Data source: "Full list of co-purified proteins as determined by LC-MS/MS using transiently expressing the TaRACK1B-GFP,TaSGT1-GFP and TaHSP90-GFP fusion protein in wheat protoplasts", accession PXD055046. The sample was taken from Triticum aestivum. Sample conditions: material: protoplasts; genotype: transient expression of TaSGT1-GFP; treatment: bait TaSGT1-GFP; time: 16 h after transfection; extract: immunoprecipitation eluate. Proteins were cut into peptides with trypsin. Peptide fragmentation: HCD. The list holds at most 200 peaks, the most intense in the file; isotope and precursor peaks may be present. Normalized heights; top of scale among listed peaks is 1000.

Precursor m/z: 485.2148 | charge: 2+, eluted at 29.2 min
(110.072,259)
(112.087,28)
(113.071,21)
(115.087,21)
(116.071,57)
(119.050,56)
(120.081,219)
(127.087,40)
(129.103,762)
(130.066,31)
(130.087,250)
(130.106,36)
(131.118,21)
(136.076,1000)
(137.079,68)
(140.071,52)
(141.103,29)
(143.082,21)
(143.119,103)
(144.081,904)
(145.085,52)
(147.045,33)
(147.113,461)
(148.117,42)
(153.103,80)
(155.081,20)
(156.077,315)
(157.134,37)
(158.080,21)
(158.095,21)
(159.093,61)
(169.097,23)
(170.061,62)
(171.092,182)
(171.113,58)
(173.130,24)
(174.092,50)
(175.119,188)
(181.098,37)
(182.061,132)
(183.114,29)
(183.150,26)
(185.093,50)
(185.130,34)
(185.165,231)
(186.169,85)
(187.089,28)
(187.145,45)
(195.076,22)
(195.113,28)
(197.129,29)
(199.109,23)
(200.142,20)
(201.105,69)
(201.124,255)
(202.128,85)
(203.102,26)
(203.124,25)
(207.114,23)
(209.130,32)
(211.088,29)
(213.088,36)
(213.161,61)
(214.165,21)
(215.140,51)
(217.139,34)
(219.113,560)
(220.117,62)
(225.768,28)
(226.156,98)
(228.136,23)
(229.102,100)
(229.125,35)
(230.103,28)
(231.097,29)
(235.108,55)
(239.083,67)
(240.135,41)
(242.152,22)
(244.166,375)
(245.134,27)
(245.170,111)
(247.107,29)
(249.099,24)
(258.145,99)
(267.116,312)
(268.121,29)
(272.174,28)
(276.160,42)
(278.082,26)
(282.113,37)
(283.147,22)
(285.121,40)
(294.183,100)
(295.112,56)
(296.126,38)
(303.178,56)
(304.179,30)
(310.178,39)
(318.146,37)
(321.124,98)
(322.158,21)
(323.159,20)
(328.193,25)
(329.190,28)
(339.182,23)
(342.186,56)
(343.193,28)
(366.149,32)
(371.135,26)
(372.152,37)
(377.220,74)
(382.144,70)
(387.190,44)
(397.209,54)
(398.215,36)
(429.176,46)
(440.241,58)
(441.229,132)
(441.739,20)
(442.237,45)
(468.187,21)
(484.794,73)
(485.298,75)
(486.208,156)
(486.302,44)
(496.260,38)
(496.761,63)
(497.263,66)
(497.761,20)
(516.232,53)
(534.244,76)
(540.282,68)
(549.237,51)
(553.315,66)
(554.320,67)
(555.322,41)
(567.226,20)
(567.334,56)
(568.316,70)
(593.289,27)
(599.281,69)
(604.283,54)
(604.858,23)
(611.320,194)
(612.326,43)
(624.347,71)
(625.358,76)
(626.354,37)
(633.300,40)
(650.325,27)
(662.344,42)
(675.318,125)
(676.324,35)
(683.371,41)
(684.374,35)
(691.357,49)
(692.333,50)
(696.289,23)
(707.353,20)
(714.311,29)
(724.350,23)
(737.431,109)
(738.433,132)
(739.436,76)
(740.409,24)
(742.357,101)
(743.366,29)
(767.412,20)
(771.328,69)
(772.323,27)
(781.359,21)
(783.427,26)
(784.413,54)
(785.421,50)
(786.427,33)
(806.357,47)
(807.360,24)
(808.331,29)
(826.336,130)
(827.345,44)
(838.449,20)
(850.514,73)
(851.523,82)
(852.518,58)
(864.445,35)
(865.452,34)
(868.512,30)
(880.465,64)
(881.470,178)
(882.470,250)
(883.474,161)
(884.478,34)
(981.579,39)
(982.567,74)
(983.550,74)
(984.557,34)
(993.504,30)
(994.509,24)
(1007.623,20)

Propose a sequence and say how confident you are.
YMAYM(ox)FK
Probability correct: 0.98

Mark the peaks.
147.113 [y1+], 294.183 [y2+], 604.283 [y4+], 675.318 [y5+], 806.357 [y6+], 295.112 [b2+], 366.149 [b3+], 129.103 [y1-H2O+], 130.087 [y1-NH3+], 377.220 [y3-CH4SO+], 540.282 [y4-CH4SO+], 611.320 [y5-CH4SO+], 742.357 [y6-CH4SO+], 267.116 [a2+], 382.144 [int(AYM(ox))], 120.081 [imm(F)], 136.076 [imm(Y)], 130.106 [y1-H2O+ iso1], 137.079 [imm(Y) iso1], 148.117 [y1+ iso1], 268.121 [a2+ iso1], 612.326 [y5-CH4SO+ iso1], 676.324 [y5+ iso1], 743.366 [y6-CH4SO+ iso1], 807.360 [y6+ iso1]

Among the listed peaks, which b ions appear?
b2 and b3.

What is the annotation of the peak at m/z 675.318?
Ion y5+ is the peak at m/z 675.318: the last 5 residues (AYMFK), charge 1+.

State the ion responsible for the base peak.
The peak at m/z 136.076 is the ion imm(Y), which here means the immonium ion of tyrosine.